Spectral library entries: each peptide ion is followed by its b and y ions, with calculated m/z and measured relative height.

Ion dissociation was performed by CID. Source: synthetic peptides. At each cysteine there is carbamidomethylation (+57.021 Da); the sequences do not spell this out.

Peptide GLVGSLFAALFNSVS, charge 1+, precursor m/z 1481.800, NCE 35
666.3457 1 y(6); 674.3872 3 b(7); 737.3828 4 y(7); 745.4243 6 b(8); 808.4199 3 y(8); 816.4614 19 b(9);
929.5455 27 b(10); 955.4883 6 y(9); 1068.5724 3 y(10); 1076.6139 32 b(11); 1155.6045 9 y(11); 1190.6569 27 b(12);
1212.6259 6 y(12); 1277.6888 41 b(13); 1311.6943 4 y(13); 1376.7573 100 b(14); 1424.7784 3 y(14)

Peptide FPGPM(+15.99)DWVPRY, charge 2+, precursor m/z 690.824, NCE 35
245.1284 5 b(2); 302.1499 4 b(3); 338.1823 2 y(2); 399.2027 4 b(4); 418.2085 5 y(6)²⁺; 435.2350 54 y(3);
491.7262 2 y(7)²⁺; 534.3035 20 y(4); 540.2526 18 y(8)²⁺; 546.2381 5 b(5); 568.7633 21 y(9)²⁺; 600.2869 30 b(10)²⁺;
617.2897 100 y(10)²⁺; 661.2650 45 b(6); 720.3828 43 y(5); 835.4097 14 y(6); 847.3444 7 b(7); 946.4128 20 b(8);
982.4451 5 y(7); 1079.4979 9 y(8); 1136.5193 20 y(9)

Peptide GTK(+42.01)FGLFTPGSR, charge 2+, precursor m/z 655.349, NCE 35
319.1725 1 y(3); 329.1819 11 b(3); 416.2252 79 y(4); 476.2504 10 b(4); 517.2729 48 y(5); 524.7767 2 b(10)²⁺;
533.2719 4 b(5); 568.2928 3 b(11)²⁺; 576.3140 23 y(10)²⁺; 626.8379 6 y(11)²⁺; 646.3559 100 b(6); 664.3413 38 y(6);
777.4254 11 y(7); 793.4243 22 b(7); 834.4468 43 y(8); 894.4720 34 b(8); 981.5153 34 y(9); 991.5247 1 b(9);
1048.5463 2 b(10); 1135.5782 2 b(11)

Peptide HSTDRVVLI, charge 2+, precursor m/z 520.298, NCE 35
225.0982 12 b(2); 245.1860 7 y(2); 348.6748 7 b(6)²⁺; 398.2090 48 b(7)²⁺; 441.1729 14 b(4); 454.7511 100 b(8)²⁺;
599.4239 7 y(5); 696.3423 5 b(6); 714.4509 5 y(6); 795.4108 14 b(7); 815.4985 26 y(7); 902.5306 29 y(8);
908.4948 7 b(8)

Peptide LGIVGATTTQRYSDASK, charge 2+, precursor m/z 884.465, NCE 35
284.1969 3 b(3); 305.1819 9 y(3); 383.2653 2 b(4); 420.2089 2 y(4); 440.2867 1 b(5); 507.2409 4 y(5);
511.3239 1 b(6); 549.8170 1 b(11)²⁺; 578.7833 2 y(10)²⁺; 629.3071 2 y(11)²⁺; 664.8257 3 y(12)²⁺; 670.3043 8 y(6);
693.3364 18 y(13)²⁺; 713.4192 2 b(8); 732.3781 4 b(14)²⁺; 742.8706 30 y(14)²⁺; 767.8966 3 b(15)²⁺; 799.4127 7 y(15)²⁺;
811.4127 8 b(16)²⁺; 814.4669 1 b(9); 826.4053 100 y(7); 827.9234 16 y(16)²⁺; 942.5255 2 b(10); 954.4639 7 y(8);
1055.5116 11 y(9); 1098.6266 8 b(11); 1156.5593 15 y(10); 1257.6069 21 y(11); 1261.6899 6 b(12); 1328.6440 7 y(12);
1348.7219 5 b(13); 1385.6655 23 y(13); 1463.7489 34 b(14); 1484.7340 5 y(14); 1534.7860 9 b(15); 1621.8180 4 b(16)

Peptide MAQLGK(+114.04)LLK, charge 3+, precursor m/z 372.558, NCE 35
130.6021 2 y(2)²⁺; 147.1128 41 y(1); 187.1441 3 y(3)²⁺; 203.0849 12 b(2); 260.1969 44 y(2); 308.2130 8 y(4)²⁺;
331.1435 14 b(3); 336.7238 17 y(5)²⁺; 372.1971 1 b(6)²⁺; 393.2658 11 y(6)²⁺; 428.7391 7 b(7)²⁺; 444.2275 17 b(4);
457.2951 23 y(7)²⁺; 485.2811 14 b(8)²⁺; 492.8137 100 y(8)²⁺; 501.2490 79 b(5); 615.4188 8 y(4); 672.4403 9 y(5);
743.3868 4 b(6); 785.5244 9 y(6); 856.4709 3 b(7)

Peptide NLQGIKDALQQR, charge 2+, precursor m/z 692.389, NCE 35
228.1343 3 b(2); 303.1775 8 y(2); 327.7003 6 b(6)²⁺; 356.1928 12 b(3); 413.2143 23 b(4); 429.7432 3 y(7)²⁺;
431.2361 14 y(3); 486.2853 2 y(8)²⁺; 514.7960 8 y(9)²⁺; 526.2984 9 b(5); 544.3202 16 y(4); 578.8253 30 y(10)²⁺;
615.3573 91 y(5); 635.3673 33 y(11)²⁺; 730.3842 80 y(6); 769.4203 38 b(7); 840.4574 5 b(8); 858.4792 100 y(7);
953.5414 8 b(9); 971.5632 17 y(8); 1028.5847 94 y(9); 1081.6000 5 b(10); 1156.6433 19 y(10); 1209.6586 6 b(11)

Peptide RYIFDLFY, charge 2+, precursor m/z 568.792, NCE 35
182.0812 30 y(1); 329.1496 30 y(2); 404.7213 7 b(6)²⁺; 433.2558 5 b(3); 442.2336 3 y(3); 478.2554 71 b(7)²⁺;
557.2606 2 y(4); 580.3242 4 b(4); 695.3511 8 b(5); 704.3290 3 y(5); 808.4352 65 b(6); 955.5036 100 b(7)

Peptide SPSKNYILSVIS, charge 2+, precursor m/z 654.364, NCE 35
219.1339 8 y(2); 318.2024 3 y(3); 400.2191 10 b(4); 405.2344 4 y(4); 452.2504 4 b(8)²⁺; 495.7664 7 b(9)²⁺;
514.2620 3 b(5); 518.3184 9 y(5); 518.8055 6 y(9)²⁺; 545.3006 51 b(10)²⁺; 562.3215 2 y(10)²⁺; 601.8426 100 b(11)²⁺;
610.8479 11 y(11)²⁺; 631.4025 12 y(6); 677.3253 2 b(6); 790.4094 14 b(7); 794.4658 3 y(7); 903.4935 22 b(8);
990.5255 8 b(9); 1089.5939 46 b(10)

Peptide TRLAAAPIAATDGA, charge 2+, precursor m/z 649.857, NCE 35
262.1034 6 y(3); 341.2057 2 b(7)²⁺; 363.1510 16 y(4); 397.7478 4 b(8)²⁺; 433.2664 8 b(9)²⁺; 434.1881 23 y(5);
442.2773 5 b(4); 468.7849 35 b(10)²⁺; 505.2253 27 y(6); 513.3143 40 b(5); 519.3087 21 b(11)²⁺; 576.8222 52 b(12)²⁺;
584.3515 100 b(6); 599.3329 3 y(13)²⁺; 605.3329 47 b(13)²⁺; 618.3093 12 y(7); 681.4042 2 b(7); 715.3621 69 y(8);
786.3992 30 y(9); 794.4883 50 b(8); 857.4363 5 y(10); 865.5254 49 b(9); 928.4734 2 y(11); 936.5625 63 b(10);
1037.6102 16 b(11); 1152.6372 2 b(12)

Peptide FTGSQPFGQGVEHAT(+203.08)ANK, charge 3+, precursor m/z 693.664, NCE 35
249.1234 5 b(2); 393.1768 2 b(4); 487.2329 1 y(7)²⁺; 521.2354 13 b(5); 565.2778 1 y(9)²⁺; 657.8179 2 y(11)²⁺;
731.3521 3 y(12)²⁺; 779.8784 100 y(13)²⁺; 844.4159 10 y(6); 887.4238 7 y(15)²⁺; 915.9345 74 y(16)²⁺; 966.9398 7 b(17)²⁺